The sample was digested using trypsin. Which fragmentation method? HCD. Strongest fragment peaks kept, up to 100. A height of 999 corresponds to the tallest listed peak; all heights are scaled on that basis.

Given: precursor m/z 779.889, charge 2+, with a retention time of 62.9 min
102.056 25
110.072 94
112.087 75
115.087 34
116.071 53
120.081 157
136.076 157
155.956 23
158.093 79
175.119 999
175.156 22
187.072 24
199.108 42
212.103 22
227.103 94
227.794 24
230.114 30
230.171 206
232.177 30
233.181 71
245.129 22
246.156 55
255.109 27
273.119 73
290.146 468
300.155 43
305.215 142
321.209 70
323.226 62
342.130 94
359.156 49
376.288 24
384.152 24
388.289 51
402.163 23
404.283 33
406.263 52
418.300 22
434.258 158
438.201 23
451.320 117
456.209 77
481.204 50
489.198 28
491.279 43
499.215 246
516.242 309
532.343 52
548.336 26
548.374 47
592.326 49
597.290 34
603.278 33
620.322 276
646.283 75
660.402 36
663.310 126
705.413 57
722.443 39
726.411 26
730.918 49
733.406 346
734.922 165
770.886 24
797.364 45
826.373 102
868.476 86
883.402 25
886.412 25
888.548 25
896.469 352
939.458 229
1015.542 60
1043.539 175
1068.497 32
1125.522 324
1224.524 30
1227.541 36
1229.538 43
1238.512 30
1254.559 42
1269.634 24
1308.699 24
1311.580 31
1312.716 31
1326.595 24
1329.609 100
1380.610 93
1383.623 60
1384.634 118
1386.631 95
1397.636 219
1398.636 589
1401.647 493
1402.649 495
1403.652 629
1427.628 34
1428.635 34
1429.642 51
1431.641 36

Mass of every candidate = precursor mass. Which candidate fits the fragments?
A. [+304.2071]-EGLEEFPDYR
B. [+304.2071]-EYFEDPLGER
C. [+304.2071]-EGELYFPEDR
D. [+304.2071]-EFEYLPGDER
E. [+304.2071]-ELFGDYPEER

C, sequence [+304.2071]-EGELYFPEDR.

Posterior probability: 0.99
Peak assignments: E immonium (102.056), R-17 immonium (112.087), F immonium (120.081), Y immonium (136.076), y1-17 (158.093), y1 (175.119), internal GE (187.072), internal PE-28 (199.108), internal PE (227.103), internal FP (245.129), y2-17 (273.119), y2 (290.146), internal GEL (300.155), tag ion (305.215), internal PED (342.130), y3-17 (402.163), a1 (406.263), b1 (434.258), internal FPED (489.198), b2 (491.279), y4-17 (499.215), y4 (516.242), a3 (592.326), b3 (620.322), y5-17 (646.283), y5 (663.310), a4 (705.413), b4 (733.406), precursor-18^2 (770.886), y6 (826.373), a5 (868.476), b5 (896.469), y7 (939.458), a6 (1015.542), b6 (1043.539), y8 (1068.497), y9 (1125.522), b8 (1269.634)